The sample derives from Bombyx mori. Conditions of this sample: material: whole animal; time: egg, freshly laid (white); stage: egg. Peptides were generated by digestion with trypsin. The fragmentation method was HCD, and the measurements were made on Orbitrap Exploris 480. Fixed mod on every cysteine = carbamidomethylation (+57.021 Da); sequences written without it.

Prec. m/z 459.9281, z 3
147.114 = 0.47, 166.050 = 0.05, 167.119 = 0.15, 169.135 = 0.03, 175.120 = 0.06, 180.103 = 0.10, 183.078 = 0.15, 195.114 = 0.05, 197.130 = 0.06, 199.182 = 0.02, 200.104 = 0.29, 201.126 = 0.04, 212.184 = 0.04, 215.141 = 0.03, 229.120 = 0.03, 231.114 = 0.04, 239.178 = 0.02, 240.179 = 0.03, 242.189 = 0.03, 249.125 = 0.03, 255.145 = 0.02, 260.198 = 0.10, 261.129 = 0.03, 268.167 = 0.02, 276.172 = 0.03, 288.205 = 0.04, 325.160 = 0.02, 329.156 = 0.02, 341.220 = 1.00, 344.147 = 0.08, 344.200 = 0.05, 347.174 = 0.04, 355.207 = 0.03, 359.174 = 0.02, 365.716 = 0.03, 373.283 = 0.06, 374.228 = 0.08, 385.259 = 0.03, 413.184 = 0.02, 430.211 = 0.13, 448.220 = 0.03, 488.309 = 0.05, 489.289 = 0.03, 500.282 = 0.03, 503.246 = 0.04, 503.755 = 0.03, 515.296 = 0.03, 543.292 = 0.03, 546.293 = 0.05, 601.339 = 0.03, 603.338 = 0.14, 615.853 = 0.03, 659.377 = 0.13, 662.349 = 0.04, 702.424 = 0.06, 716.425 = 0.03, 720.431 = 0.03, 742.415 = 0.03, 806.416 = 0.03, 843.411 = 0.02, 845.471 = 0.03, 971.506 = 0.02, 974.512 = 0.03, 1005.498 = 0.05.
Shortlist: {"FKKEEIDDLLK": 0.99}
Monoisotopic mass: 1376.7551 Da
Precursor error: +5.3 ppm
Bond coverage: 10 of 10
Observed mass: 1376.762 Da
Order not fixed by the main ion series: none
Peak annotations:
147.11	y1
242.19	y2-H2O
260.20	y2
276.17	b2
344.15	int IDD
373.28	y3
488.31	y4
503.25	b8^2
515.30	b4-H2O
543.29	y9-NH3^2
603.34	y5
615.85	y10^2
662.35	b5
716.43	y6
845.47	y7
974.51	y8
1005.50	b8